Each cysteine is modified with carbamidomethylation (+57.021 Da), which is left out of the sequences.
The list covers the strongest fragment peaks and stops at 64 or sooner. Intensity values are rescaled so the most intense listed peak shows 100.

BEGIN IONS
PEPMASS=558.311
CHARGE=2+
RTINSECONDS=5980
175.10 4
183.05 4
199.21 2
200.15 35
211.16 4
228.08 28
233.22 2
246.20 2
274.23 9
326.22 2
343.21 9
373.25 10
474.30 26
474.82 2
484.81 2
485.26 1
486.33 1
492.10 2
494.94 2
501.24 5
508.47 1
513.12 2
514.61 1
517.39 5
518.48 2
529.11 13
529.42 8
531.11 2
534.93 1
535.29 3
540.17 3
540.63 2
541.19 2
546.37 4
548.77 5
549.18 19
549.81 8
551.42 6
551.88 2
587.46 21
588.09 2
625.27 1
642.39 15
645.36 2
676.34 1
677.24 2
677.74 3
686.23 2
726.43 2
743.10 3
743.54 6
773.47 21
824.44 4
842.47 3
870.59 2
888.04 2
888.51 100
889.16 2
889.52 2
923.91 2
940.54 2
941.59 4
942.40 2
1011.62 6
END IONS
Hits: {"NIDWLTVVR": "almost certain, 99%"}
Calculated mass: 1114.6135 Da | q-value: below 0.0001 | Neutral mass: 1114.607 Da | Order not shown by the fragments: N1-I2
Ions assigned: 175.10 y1+; 274.23 y2+; 373.25 y3+; 474.30 y4+; 587.46 y5+; 773.47 y6+; 888.51 y7+; 228.08 b2+; 343.21 b3+; 529.11 b4+; 642.39 b5+; 743.54 b6+; 842.47 b7+; 941.59 b8+; 870.59 y7-H2O+; 211.16 b2-NH3+; 824.44 b7-H2O+; 200.15 a2+; 549.18 parent-H2O++; 942.40 b8+ isotope

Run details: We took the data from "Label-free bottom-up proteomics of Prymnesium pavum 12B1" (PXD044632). This one is from Prymnesium parvum. Recorded for this sample: strain: 12B1; material: lyophilized cell pellet; extract: tryptic peptides (urea/SDS lysate). Digestion enzyme: trypsin. Instrument: Orbitrap Fusion, CID. Low-resolution MS/MS; allow 0.5 m/z on fragment masses.